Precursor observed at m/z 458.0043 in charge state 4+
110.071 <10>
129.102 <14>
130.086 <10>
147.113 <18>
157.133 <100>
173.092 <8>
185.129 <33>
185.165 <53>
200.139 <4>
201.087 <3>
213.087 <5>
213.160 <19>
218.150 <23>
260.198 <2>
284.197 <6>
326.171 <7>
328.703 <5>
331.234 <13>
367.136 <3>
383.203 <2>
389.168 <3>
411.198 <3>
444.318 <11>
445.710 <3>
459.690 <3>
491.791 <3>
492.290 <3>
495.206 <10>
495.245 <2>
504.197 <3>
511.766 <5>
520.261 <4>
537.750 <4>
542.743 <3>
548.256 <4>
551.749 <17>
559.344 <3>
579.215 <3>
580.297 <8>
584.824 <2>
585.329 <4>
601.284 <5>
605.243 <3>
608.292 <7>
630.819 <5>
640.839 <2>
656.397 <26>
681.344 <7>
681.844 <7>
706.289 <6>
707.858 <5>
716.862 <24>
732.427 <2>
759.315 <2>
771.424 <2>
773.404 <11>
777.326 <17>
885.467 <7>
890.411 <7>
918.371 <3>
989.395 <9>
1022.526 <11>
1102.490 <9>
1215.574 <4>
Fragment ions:
ion	m/z
H immonium	110.07
y1-H2O	129.10
y1-NH3	130.09
y1	147.11
a2	157.13
internal-AT	173.09
b2	185.13
internal-IV-CO	185.17
y2-H2O	200.14
internal-DP	213.09
internal-IV	213.16
y2	218.15
b3	284.20
internal-PDI	326.17
y6++	328.70
y3	331.23
internal-HND	367.14
internal-HHN	389.17
internal-ATTH	411.20
y4	444.32
internal-HHND	504.20
y9++	511.77
y5	559.34
y10++	580.30
y11++	630.82
y6	656.40
y12++	681.34
y12++ M+1	681.84
y13-H2O++	707.86
y13++	716.86
y7	771.42
y14++	773.40
y8	885.47
y9	1022.53
Top hit: AIVLATTHHNDPDILAK [99%]
Mods: none
Theoretical neutral mass: 1827.9843 Da
Precursor mass error: +2.1 ppm
Explained intensity: 76%
Organism: Dehalobacter restrictus
Measured neutral mass: 1827.988 Da

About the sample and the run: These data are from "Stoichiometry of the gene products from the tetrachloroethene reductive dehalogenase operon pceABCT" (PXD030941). The sample analysed here came from Dehalobacter restrictus. Digest: trypsin. For these measurements the instrument was Orbitrap Exploris 480 and fragmentation was done by HCD.